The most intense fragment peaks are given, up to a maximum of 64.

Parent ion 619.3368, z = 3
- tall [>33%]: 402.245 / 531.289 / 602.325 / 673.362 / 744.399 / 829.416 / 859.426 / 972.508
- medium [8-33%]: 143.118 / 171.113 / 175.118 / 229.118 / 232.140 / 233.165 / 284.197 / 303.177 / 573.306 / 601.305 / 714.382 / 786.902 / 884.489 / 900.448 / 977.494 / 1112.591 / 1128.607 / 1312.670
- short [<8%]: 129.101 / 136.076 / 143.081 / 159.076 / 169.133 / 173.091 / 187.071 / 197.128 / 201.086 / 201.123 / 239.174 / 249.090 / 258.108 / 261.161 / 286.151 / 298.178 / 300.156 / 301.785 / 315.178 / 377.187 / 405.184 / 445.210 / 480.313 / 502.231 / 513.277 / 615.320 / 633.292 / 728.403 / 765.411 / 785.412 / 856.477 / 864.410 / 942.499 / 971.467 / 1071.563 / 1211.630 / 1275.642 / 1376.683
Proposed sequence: GLLPVTM(ox)GVIDAAAEVAGR (99%)
Mods: oxidation on M7 | Elemental formula: C80H138N22O26S | Calculated monoisotopic mass: 1854.9873 Da | Matched intensity: 79% | Backbone bonds with an ion: 15 of 18 | Taxon: Sordaria macrospora | Precursor neutral mass: 1854.989 Da
Peaks accounted for: 175.118: y1+, 232.140: y2+, 303.177: y3+, 402.245: y4+, 531.289: y5+, 602.325: y6+, 673.362: y7+, 744.399: y8+, 859.426: y9+, 972.508: y10+, 1128.607: y12+, 1275.642: y13+, 1376.683: y14+, 786.902: y16++, 171.113: b2+, 284.197: b3+, 480.313: b5+, 728.403: b7+, 884.489: b9+, 1112.591: b11+, 286.151: y3-NH3+, 513.277: y5-H2O+, 1211.630: y13-CH4SO+, 143.118: a2+, 143.081: AA internal, 159.076: DA-CO internal, 169.133: PV-CO internal, 173.091: AE-CO internal, 187.071: DA internal, 197.128: PV internal, 201.086: AE internal, 201.123: VT internal, 229.118: ID internal, 249.090: TM(ox) internal, 258.108: DAA internal, 298.178: PVT internal, 300.156: IDA internal, 445.210: PVTM(ox) internal, 502.231: PVTM(ox)G internal, 601.305: PVTM(ox)GV internal

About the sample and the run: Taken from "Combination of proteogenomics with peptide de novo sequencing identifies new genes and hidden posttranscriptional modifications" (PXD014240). Source organism: Sordaria macrospora. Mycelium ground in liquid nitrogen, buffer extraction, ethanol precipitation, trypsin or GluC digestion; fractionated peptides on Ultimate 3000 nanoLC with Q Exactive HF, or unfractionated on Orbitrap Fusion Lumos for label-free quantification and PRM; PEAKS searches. Experimental condition: strain: R19027 (wild type); genotype: wild type; genome: PRJNA391581; material: mycelium; time: 7 days; medium: BMM liquid medium; method: trypsin digestion, pH 8. Proteins were proteolysed with trypsin.